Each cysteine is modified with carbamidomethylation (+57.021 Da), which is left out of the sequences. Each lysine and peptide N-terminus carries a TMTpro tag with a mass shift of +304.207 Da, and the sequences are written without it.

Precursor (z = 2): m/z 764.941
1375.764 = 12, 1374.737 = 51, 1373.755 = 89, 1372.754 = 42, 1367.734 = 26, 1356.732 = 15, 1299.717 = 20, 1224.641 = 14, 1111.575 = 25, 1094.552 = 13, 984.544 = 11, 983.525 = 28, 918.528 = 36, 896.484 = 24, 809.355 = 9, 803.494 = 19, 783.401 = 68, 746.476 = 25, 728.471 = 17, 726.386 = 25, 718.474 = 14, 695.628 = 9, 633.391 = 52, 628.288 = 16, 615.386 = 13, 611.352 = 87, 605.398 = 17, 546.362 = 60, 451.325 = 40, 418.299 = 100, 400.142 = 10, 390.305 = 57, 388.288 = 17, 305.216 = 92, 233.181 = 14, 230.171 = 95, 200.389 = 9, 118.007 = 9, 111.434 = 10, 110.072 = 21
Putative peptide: IQSLGDCK, confident
Mods: only the fixed ones; Monoisotopic mass: 1527.8576 Da; Share of listed intensity explained: 61%; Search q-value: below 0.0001; Protein match: Alanine--tRNA ligase, cytoplasmic (Aars1, Q8BGQ7); Species: Mus musculus; Precursor neutral mass: 1527.867 Da; Order not shown by the fragments: none
Ions assigned: 305.216 -> cleaved tag; 390.305 -> a_1; 418.299 -> b_1; 451.325 -> y_1; 546.362 -> b_2; 605.398 -> a_3; 611.352 -> y_2; 615.386 -> b_3-H2O; 633.391 -> b_3; 726.386 -> y_3; 728.471 -> b_4-H2O; 746.476 -> b_4; 783.401 -> y_4; 803.494 -> b_5; 896.484 -> y_5; 918.528 -> b_6; 983.525 -> y_6; 1094.552 -> y_7-NH3; 1111.575 -> y_7

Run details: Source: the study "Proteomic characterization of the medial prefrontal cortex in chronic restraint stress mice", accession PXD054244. The sample derives from Mus musculus. Sample conditions: material: medial prefrontal cortex. The proteins underwent trypsin digestion. The peptides were measured on Orbitrap Fusion Lumos.